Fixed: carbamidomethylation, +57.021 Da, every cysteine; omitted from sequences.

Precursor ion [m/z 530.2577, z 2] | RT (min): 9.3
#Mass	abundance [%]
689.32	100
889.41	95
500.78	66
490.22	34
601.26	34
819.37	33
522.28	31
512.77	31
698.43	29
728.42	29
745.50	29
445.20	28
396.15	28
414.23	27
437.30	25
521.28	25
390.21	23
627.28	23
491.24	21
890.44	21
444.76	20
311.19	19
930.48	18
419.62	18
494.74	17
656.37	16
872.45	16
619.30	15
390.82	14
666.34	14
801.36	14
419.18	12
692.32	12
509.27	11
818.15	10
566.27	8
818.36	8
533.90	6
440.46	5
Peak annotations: 419.18 = y3 +EDR, 490.22 = y4 +A, 689.32 = y6 +AQ, 818.36 = y7 +E, 889.41 = y8 +A, 445.20 = y8++, 494.74 = y9++ +V, 601.26 = y5-NH3
Rank 1: AVAEAQAEDR - 99%
Elemental formula: C42H70N14O18; Precursor error: +1.5 ppm; Explained intensity: 33%; From protein: DNA recombination protein RmuC homolog (BruAb2_0976, Q576S8); Residues: 51-60; Observed mass: 1058.501 Da

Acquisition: Sample from Brucella abortus. Recorded for this sample: material: cell lysate; extract: Strep-tag affinity pull-down of MpcA (MagStrep XT beads). The proteins had been digested by trypsin. Note that the instrument was timsTOF Pro.